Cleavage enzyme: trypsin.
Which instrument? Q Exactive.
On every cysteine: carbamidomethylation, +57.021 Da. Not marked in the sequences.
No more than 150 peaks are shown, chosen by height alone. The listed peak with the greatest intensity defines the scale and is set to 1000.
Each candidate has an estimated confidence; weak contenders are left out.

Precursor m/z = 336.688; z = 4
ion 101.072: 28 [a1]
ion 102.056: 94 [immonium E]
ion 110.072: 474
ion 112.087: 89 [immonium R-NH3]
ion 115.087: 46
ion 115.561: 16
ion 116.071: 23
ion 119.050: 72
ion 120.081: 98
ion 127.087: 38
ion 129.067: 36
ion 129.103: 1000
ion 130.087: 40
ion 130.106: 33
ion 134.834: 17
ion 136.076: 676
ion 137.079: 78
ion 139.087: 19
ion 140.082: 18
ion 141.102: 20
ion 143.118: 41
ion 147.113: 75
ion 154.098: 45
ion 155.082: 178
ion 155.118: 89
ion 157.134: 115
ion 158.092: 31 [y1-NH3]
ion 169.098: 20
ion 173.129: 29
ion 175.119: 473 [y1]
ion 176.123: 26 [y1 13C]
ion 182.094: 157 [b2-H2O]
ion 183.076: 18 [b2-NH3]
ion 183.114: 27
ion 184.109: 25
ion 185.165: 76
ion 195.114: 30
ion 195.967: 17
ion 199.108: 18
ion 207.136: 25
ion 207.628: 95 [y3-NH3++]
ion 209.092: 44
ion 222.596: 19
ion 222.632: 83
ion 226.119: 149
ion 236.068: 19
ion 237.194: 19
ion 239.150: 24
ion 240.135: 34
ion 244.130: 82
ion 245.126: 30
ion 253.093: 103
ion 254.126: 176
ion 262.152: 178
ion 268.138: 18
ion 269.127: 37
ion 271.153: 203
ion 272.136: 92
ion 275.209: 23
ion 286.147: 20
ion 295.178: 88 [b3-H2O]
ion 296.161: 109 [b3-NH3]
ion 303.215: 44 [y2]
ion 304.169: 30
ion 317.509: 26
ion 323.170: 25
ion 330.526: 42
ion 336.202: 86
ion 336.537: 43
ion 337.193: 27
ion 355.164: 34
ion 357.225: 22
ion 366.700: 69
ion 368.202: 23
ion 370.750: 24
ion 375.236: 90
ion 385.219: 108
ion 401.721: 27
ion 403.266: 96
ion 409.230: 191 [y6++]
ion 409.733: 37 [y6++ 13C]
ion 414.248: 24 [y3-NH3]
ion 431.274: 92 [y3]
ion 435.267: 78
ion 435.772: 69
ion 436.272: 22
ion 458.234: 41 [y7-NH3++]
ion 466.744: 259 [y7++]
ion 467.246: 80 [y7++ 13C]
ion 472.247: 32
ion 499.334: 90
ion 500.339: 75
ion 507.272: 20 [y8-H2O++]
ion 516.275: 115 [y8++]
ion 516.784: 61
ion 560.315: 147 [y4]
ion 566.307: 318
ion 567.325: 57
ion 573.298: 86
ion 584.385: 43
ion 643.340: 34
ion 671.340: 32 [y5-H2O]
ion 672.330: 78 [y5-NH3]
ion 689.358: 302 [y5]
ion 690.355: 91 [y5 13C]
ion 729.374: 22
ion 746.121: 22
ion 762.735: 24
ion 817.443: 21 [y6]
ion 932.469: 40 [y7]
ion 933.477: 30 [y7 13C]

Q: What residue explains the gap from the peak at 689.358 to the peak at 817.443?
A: Gap 128.085: lysine (K), residue mass 128.095.

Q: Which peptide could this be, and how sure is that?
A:
1. QALVDKEEQKR, 99%

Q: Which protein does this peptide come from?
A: UBX domain-containing protein (NCU08955, V5INH4), residues 137 to 147.

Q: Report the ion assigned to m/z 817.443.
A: m/z 817.443 = y6; the last 6 residues (KEEQKR), charge 1+.